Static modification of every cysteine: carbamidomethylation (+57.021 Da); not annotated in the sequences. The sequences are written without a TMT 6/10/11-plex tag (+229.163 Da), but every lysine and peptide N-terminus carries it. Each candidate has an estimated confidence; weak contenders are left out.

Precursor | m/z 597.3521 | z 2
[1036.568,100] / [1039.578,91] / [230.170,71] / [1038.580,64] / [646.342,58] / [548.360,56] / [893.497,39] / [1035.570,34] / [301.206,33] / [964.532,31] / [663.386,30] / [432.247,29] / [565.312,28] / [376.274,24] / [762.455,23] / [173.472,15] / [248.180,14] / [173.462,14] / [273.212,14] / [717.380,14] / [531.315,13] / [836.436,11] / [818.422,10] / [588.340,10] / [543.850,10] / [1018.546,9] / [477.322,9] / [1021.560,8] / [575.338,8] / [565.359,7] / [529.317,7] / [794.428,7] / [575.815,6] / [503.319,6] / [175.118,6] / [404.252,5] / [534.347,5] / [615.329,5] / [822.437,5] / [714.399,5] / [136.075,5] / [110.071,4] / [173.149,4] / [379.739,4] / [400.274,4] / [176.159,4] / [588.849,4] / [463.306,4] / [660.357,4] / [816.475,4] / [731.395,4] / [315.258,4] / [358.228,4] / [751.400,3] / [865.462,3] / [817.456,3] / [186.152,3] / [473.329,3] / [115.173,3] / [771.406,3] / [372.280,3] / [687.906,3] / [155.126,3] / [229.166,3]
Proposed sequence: AMVDATK - 0.99
Mods: only the fixed ones
Elemental formula: C46[13C]8H94N10[15N]2O15S
Calculated mass: 1192.6891 Da
Error: +0.4 ppm
Bond coverage: 6 of 6
Protein: Uncharacterized protein (CTHT_0017440, G0S2J4)
Protein positions: 241-247
Taxon: Chaetomium thermophilum
Observed mass: 1192.690 Da
Order taken from the database: none
Fragment ions:
y1: 376.274
y2: 477.322
y3: 548.360
y4: 663.386
y5: 762.455
y6: 893.497
b1: 301.206
b2: 432.247
b3: 531.315
b4: 646.342
b5: 717.380
b6: 818.422
a1: 273.212
a2: 404.252
a3: 503.319
parent-H2O++: 588.340
tag ion: 230.170

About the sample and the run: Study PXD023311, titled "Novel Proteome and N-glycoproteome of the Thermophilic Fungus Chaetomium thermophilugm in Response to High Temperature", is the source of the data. Sample: Thermochaetoides thermophila. Recorded for this sample: strain: CGMCC 3.17990; material: mycelium; medium: CCM medium; time: 3 days growth; temperature: 30, 50 and 55 °C mixed in one TMT set; fraction: 3. The protease used was trypsin. Note that the data were acquired on Q Exactive Plus with HCD fragmentation.